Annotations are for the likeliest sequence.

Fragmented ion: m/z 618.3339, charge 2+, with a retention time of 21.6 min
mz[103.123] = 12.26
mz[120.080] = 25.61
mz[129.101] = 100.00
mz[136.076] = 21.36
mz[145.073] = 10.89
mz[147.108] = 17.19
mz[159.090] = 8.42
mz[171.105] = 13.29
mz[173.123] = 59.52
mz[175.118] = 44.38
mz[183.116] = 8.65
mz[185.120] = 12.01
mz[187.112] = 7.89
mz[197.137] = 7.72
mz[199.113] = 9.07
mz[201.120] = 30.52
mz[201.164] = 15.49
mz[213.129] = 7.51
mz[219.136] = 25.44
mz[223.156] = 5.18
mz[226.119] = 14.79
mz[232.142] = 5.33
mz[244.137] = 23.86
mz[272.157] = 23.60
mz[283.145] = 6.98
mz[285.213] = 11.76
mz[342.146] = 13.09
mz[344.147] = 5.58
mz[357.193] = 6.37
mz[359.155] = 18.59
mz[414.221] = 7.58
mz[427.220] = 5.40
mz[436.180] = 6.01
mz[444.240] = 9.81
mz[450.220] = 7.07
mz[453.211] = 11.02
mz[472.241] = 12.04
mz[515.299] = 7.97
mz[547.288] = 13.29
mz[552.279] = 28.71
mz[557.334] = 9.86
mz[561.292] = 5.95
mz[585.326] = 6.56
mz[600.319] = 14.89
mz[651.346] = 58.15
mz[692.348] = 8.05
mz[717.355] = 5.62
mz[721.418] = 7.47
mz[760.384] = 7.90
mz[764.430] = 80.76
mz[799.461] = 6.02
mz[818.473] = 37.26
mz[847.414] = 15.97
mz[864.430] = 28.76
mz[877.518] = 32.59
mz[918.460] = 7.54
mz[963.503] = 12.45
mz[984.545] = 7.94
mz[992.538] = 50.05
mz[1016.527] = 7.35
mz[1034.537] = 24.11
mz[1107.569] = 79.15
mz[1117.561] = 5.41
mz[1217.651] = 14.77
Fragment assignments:
ion	m/z
y1 +R	175.118
y3 +YD	453.211
y4 +V	552.279
y5 +V	651.346
y6 +L	764.430
y7 +I	877.518
y8 +D	992.538
y9 +D	1107.569
b3 +KDD	359.155
b4 +I	472.241
b5 +L	585.326
y3-NH3	436.180
b2-H2O	226.119
internal-DDI	344.147
immonium Y	136.076
Proposed peptide: KDDILVVYDR
Confidence in the match: 0.99
Not ruled out: none close
Mods: none
Monoisotopic mass: 1234.6558 Da
Mass error: -2.0 ppm
Share of listed intensity explained: 39%
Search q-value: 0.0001
Neutral mass: 1234.653 Da
Order taken from the database: Y8-D9

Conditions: Digested with trypsin.